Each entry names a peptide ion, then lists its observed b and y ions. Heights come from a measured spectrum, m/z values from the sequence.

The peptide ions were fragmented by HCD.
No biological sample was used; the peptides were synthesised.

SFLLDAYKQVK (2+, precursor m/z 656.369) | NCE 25
147.113:21 <y1>
235.108:80 <b2>
246.181:9 <y2>
348.192:90 <b3>
368.721:1 <y6++>
374.240:12 <y3>
426.235:5 <y7++>
461.276:12 <b4>
482.777:32 <y8++>
502.335:14 <y4>
533.782:2 <b9++>
539.319:100 <y9++>
576.303:9 <b5>
612.853:14 <y10++>
665.398:20 <y5>
736.435:37 <y6>
810.403:5 <b7>
851.462:100 <y7>
938.498:4 <b8>
964.546:79 <y8>
1066.557:14 <b9>
1077.630:41 <y9>
1165.625:21 <b10>

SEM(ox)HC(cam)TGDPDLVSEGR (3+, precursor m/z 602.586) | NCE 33
175.119:6 <y1>
181.095:1 <y3++>
217.082:7 <b2>
232.140:19 <y2>
274.145:1 <y5++>
330.687:1 <y6++>
361.183:10 <y3>
364.117:2 <b3>
381.631:1 <b6++>
436.727:26 <y8++>
448.215:100 <y4>
467.655:14 <b8++>
501.176:5 <b4>
516.182:1 <b9++>
547.283:73 <y5>
573.695:14 <b10++>
630.237:6 <b11++>
660.367:29 <y6>
661.207:5 <b5>
762.255:3 <b6>
775.394:17 <y7>
819.276:4 <b7>
872.447:13 <y8>
934.303:40 <b8>
1146.383:16 <b10>
1259.467:4 <b11>

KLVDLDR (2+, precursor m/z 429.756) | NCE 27
175.119:23 <y1>
242.186:9 <b2>
290.146:2 <y2>
309.166:1 <y5++>
341.255:5 <b3>
365.708:1 <y6++>
403.230:22 <y3>
456.282:4 <b4>
518.257:29 <y4>
569.366:1 <b5>
617.325:100 <y5>
684.393:6 <b6>
730.409:69 <y6>

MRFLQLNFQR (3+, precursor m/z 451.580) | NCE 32
175.119:48 <y1>
218.112:1 <b3++>
225.627:3 <y3++>
288.149:23 <b2>
303.178:22 <y2>
338.684:7 <b5++>
435.217:34 <b3>
450.246:61 <y3>
452.247:9 <b7++>
548.301:67 <b4>
564.289:100 <y4>
611.346:3 <y9++>
676.360:91 <b5>
677.373:70 <y5>
789.444:12 <b6>
903.487:4 <b7>

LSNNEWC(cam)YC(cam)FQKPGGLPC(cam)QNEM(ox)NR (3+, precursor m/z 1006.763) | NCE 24
175.119:3 <y1>
201.123:7 <b2>
289.162:1 <y2>
315.166:4 <b3>
429.209:13 <b4>
436.197:4 <y3>
532.716:52 <y8++>
558.252:34 <b5>
565.240:3 <y4>
589.258:2 <y9++>
617.769:2 <y10++>
679.283:6 <y5>
694.806:62 <y12++>
744.331:15 <b6>
758.853:49 <y13++>
807.341:5 <y6>
822.883:15 <y14++>
896.417:26 <y15++>
904.362:5 <b7>
967.372:4 <y7>
976.432:44 <y16++>
977.932:12 <b16++>
1026.459:6 <b17++>
1057.964:50 <y17++>
1064.425:63 <y8>
1067.425:7 <b8>
1106.474:12 <b18++>
1137.979:85 <y18++>
1227.456:4 <b9>
1231.019:100 <y19++>
1291.552:2 <y11>
1295.540:23 <y20++>
1352.562:14 <y21++>
1374.524:4 <b10>
1388.604:32 <y12>
1409.583:7 <y22++>
1453.099:4 <y23++>
1502.583:8 <b11>
1630.678:3 <b12>
1954.857:4 <b16>

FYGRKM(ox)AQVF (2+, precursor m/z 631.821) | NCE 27
166.086:8 <y1>
265.155:14 <y2>
311.139:12 <b2>
368.160:1 <b3>
393.213:1 <y3>
400.200:1 <b6++>
435.718:2 <b7++>
464.250:1 <y4>
476.755:5 <y8++>
499.747:40 <b8++>
524.262:4 <b4>
549.282:100 <b9++>
558.287:26 <y9++>
652.357:5 <b5>
739.381:1 <y6>
799.392:7 <b6>
870.429:7 <b7>
952.503:10 <y8>
998.488:12 <b8>
1097.556:2 <b9>
1115.567:2 <y9>

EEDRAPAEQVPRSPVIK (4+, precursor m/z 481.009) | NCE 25
147.113:7 <y1>
259.092:1 <b2>
260.197:4 <y2>
266.173:1 <y7+++>
299.196:1 <y8+++>
301.132:1 <b5++>
341.882:1 <y9+++>
349.659:1 <b6++>
350.229:1 <y6++>
359.265:1 <y3>
384.896:1 <y10+++>
398.756:15 <y7++>
440.926:53 <y12+++>
448.290:10 <y8++>
449.699:1 <b8++>
456.318:1 <y4>
464.605:2 <y13+++>
512.319:31 <y9++>
513.728:1 <b9++>
516.639:8 <y14+++>
530.221:1 <b4>
543.350:1 <y5>
554.981:33 <y15+++>
576.840:69 <y10++>
597.995:10 <y16+++>
601.258:2 <b5>
612.359:100 <y11++>
660.885:65 <y12++>
696.404:2 <y13++>
699.451:1 <y6>
769.348:1 <b7>
796.504:4 <y7>
831.416:2 <b15++>
895.572:1 <y8>
898.390:1 <b8>
1023.631:1 <y9>

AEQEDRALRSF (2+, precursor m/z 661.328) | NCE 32
166.086:11 <y1>
201.087:22 <b2>
253.118:19 <y2>
329.146:10 <b3>
375.224:100 <y6++>
409.219:15 <y3>
432.738:34 <y7++>
458.188:4 <b4>
497.259:4 <y8++>
522.303:10 <y4>
535.273:52 <b9++>
561.289:75 <y9++>
573.215:4 <b5>
578.789:16 <b10++>
593.341:20 <y5>
625.810:6 <y10++>
729.316:8 <b6>
749.442:5 <y6>
800.353:6 <b7>
913.437:11 <b8>
1121.570:2 <y9>

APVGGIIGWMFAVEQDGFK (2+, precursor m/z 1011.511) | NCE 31
147.113:62 <y1>
169.097:65 <b2>
268.166:16 <b3>
294.181:17 <y2>
325.187:14 <b4>
351.203:48 <y3>
382.208:46 <b5>
466.230:31 <y4>
495.293:100 <b6>
594.288:30 <y5>
608.377:42 <b7>
665.398:21 <b8>
723.331:62 <y6>
822.399:46 <y7>
893.436:40 <y8>
1040.505:40 <y9>
1171.545:48 <y10>
1357.625:22 <y11>
1414.646:98 <y12>
1527.730:50 <y13>
1754.857:14 <y16>

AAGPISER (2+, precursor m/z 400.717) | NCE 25
143.081:37 <b2>
175.119:10 <y1>
200.103:12 <b3>
252.642:3 <y4++>
297.156:1 <b4>
301.169:100 <y5++>
304.162:6 <y2>
329.680:77 <y6++>
365.198:8 <y7++>
391.194:72 <y3>
410.240:1 <b5>
504.278:47 <y4>
601.330:31 <y5>
658.352:96 <y6>
729.389:11 <y7>